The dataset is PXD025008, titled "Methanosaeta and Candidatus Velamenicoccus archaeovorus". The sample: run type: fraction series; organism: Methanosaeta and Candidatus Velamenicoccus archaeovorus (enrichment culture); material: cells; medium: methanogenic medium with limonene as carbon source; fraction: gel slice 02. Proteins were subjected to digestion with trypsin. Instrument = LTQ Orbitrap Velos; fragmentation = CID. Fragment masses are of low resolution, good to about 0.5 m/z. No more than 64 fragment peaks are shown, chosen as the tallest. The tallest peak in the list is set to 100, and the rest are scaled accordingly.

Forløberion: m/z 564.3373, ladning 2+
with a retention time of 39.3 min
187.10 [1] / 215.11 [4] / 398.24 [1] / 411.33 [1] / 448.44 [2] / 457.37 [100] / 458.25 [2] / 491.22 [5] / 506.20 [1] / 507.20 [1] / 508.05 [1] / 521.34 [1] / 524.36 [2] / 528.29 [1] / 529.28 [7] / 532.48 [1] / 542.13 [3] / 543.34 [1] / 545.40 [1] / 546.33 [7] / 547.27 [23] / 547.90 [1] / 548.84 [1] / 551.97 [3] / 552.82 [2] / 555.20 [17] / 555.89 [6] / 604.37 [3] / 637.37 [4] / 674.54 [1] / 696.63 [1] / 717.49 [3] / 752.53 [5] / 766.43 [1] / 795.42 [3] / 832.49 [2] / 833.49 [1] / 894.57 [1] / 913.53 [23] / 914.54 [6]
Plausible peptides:
1) LTPVLLEQSK (firm, 99%)
Monoisotopic mass: 1126.6598 Da | Explained intensity: 67% | Bond coverage: 5 of 9 | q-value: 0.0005 | Residues whose order the peaks leave open: L1-T2, P3-V4, Q8-K10
Ion assignments:
491.22 y4
604.37 y5
717.49 y6
913.53 y8
457.37 y8^2
215.11 b2
524.36 b5
637.37 b6
766.43 b7
448.44 y8-H2O^2
555.20 parent-H2O^2
914.54 y8 isotope